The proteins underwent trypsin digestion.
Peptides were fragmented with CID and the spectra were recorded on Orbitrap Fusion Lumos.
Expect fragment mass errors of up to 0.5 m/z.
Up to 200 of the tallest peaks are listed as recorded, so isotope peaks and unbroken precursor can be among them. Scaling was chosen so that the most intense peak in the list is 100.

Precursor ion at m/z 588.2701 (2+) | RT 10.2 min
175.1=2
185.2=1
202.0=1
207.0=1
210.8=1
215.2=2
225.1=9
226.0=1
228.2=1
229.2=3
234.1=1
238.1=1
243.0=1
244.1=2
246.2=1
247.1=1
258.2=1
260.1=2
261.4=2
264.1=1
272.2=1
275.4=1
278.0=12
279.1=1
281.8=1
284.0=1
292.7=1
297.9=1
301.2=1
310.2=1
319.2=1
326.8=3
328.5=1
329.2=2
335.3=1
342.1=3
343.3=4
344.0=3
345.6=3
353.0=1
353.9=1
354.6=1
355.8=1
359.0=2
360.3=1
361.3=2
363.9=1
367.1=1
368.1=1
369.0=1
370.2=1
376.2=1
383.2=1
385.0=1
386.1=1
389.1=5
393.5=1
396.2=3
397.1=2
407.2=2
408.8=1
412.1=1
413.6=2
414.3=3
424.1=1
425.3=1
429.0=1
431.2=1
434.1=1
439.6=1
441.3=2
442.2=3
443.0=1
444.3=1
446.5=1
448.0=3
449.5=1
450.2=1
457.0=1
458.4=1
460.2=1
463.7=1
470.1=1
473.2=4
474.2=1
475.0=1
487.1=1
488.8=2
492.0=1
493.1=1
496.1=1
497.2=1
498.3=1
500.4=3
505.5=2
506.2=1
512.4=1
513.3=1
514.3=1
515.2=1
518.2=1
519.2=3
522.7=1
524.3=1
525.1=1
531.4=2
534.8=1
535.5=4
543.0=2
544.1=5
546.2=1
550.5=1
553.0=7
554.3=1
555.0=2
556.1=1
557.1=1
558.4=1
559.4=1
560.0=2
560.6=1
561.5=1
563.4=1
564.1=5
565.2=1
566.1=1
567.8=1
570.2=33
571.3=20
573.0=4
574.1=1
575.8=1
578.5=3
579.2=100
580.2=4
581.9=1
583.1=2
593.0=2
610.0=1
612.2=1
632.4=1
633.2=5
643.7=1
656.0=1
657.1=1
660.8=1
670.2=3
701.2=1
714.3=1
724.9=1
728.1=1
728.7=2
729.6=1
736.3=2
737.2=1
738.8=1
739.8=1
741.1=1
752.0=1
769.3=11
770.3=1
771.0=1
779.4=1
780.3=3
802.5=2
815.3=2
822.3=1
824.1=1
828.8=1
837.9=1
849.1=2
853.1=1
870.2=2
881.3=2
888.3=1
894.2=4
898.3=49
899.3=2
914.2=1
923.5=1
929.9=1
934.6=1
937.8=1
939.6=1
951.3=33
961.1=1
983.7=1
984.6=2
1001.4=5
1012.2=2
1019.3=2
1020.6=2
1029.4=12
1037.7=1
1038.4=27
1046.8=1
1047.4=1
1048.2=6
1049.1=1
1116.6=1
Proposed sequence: HSGNFNASWR
Probability correct: 99%
Modified residues: none
Mass error: -1.0 ppm
Observed mass: 1174.526 Da
Residues whose order the peaks leave open: A7-S8
Labelled peaks: 225.1 b2, 361.3 y2, 396.2 b4, 519.2 y4, 579.2 prec-18^2, 633.2 y5, 780.3 y6, 815.3 b8, 894.2 y7, 951.3 y8, 1001.4 b9, 1038.4 y9